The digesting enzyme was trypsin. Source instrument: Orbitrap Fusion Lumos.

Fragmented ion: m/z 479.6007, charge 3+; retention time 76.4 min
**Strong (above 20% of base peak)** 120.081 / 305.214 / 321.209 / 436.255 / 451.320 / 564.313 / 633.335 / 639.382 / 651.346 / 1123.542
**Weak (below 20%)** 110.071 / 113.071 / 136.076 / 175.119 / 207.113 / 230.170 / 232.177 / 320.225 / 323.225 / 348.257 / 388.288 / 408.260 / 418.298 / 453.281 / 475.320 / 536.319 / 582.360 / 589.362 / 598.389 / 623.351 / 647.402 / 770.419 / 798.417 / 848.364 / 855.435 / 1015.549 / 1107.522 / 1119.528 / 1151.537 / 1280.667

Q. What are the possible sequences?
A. [TMTpro]-MQSFGMK[TMTpro] (secure)

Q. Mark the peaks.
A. 120.081 Imm-F | 305.214 intact tag | 408.260 a1 | 436.255 b1 | 451.320 y1 | 536.319 a2 | 564.313 b2 | 582.360 y2 | 623.351 a3 | 633.335 b3-H2O | 639.382 y3 | 651.346 b3 | 770.419 a4 | 798.417 b4 | 855.435 b5